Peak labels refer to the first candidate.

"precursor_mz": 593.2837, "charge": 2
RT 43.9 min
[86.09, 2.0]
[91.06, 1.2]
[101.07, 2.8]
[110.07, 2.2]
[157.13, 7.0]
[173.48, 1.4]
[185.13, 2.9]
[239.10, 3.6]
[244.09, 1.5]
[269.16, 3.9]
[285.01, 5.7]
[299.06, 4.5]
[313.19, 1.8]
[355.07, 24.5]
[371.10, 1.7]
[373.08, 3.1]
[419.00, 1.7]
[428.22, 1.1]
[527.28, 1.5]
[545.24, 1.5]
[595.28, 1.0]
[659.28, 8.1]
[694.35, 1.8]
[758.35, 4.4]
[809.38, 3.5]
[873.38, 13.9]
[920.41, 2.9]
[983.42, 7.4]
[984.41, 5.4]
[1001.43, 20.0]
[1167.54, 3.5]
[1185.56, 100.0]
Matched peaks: {"269.16": "y2 +HL", "545.24": "y4 +M[Oxidation]E", "659.28": "y5 +N", "758.35": "y6 +V", "873.38": "y7 +D", "1001.43": "y8 +Q", "185.13": "b2 +AL", "313.19": "b3 +Q", "428.22": "b4 +D", "527.28": "b5 +V", "595.28": "y5-CH4SO", "694.35": "y6-CH4SO", "809.38": "y7-CH4SO", "983.42": "y8-H2O", "984.41": "y8-NH3", "157.13": "a2", "1185.56": "p", "86.09": "Imm-L/I", "101.07": "Imm-Q", "110.07": "Imm-H"}
Suggested sequence: ALQDVNM[Oxidation]EHL - 99%
Modified residues: oxidation on M7 | Theoretical neutral mass: 1184.5496 Da | Precursor error: +2.8 ppm | Intensity explained: 78% | Bond coverage: 6 of 9 | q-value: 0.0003 | Protein: RecQ-mediated genome instability protein 1 (RMI1, Q9H9A7) | Location: 607-616 | Neutral mass: 1184.553 Da | Stretches of unproven order: A1-L2, M7-E8, H9-L10

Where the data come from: Species: Homo sapiens. Experimental condition: run type: fraction series; strain: SK-N-MC expressing HLA-A*02:01; material: cells; health: Ewing sarcoma; treatment: untreated; extract: HLA class I peptides (bb7.2 immunoprecipitation); fraction: 10. The peptides under study were measured in the absence of a protease digestion step. Data acquired on Orbitrap Fusion.